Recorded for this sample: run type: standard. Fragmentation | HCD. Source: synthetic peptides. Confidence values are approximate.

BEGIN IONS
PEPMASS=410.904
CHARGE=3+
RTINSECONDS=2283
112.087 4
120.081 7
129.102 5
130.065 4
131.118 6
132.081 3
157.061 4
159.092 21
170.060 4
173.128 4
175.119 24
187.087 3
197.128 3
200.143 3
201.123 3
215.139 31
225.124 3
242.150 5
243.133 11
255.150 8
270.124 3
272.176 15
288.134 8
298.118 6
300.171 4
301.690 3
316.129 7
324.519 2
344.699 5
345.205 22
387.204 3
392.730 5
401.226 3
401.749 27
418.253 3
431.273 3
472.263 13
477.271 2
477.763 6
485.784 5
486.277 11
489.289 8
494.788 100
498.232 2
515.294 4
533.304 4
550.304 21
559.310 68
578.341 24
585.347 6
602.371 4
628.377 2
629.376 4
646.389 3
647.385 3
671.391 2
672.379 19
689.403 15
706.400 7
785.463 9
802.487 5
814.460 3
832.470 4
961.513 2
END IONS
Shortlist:
#1 IEWLSLASRR - confident, 99%
Theoretical neutral mass: 1229.6881 Da
Peak annotations: 112.087 imm(R-NH3) | 159.092 imm(W) | 173.128 int. LS-CO | 175.119 y_1 | 201.123 int. LS | 215.139 a_2 | 225.124 b_2-H2O | 243.133 b_2 | 272.176 int. WL-CO | 288.134 int. EW-CO | 298.118 int. EW-H2O | 300.171 int. WL | 301.690 y_5++ | 316.129 int. EW | 345.205 y_6++ | 387.204 int. WLS | 401.749 y_7++ | 418.253 y_3 | 472.263 y_4-NH3 | 485.784 y_8-H2O++ | 486.277 y_8-NH3++ | 489.289 y_4 | 494.788 y_8++ | 550.304 y_9-H2O++ | 559.310 y_9++ | 585.347 y_5-NH3 | 602.371 y_5 | 671.391 y_6-H2O | 672.379 y_6-NH3 | 689.403 y_6 | 785.463 y_7-NH3 | 802.487 y_7